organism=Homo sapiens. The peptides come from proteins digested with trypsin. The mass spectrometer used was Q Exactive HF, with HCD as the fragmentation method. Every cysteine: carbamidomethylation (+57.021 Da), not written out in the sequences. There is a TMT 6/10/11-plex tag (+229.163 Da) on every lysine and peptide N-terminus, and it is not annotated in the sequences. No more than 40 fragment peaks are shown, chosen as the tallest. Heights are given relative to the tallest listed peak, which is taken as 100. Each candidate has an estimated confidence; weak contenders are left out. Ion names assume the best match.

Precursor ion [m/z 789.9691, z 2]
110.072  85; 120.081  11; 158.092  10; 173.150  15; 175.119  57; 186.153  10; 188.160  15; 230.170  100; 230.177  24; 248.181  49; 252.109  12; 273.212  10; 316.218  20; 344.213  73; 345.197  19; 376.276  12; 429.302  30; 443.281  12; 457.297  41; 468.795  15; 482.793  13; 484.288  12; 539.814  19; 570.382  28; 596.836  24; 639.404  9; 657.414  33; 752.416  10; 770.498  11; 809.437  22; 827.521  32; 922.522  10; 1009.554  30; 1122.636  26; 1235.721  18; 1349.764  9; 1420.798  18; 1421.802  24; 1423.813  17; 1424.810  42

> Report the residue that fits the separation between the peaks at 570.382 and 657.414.
They sit 87.032 apart, and that matches serine (S) (residue mass 87.032).

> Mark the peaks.
175.119 [y1]; 752.416 [y6]; 809.437 [y7]; 922.522 [y8]; 1009.554 [y9]; 1122.636 [y10]; 1235.721 [y11]; 344.213 [b1]; 457.297 [b2]; 570.382 [b3]; 657.414 [b4]; 770.498 [b5]; 827.521 [b6]; 482.793 [b7++]; 539.814 [b8++]; 596.836 [b9++]; 158.092 [y1-NH3]; 484.288 [y4-NH3]; 639.404 [b4-H2O]; 316.218 [a1]; 429.302 [a2]; 252.109 [int(HN)]; 110.072 [immonium H]; 230.170 [cleaved tag]

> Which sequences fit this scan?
{"NLLSLGHNNIVR": "99%"}

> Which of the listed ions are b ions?
b1, b2, b3, b4, b5, b6, b7, b8 and b9.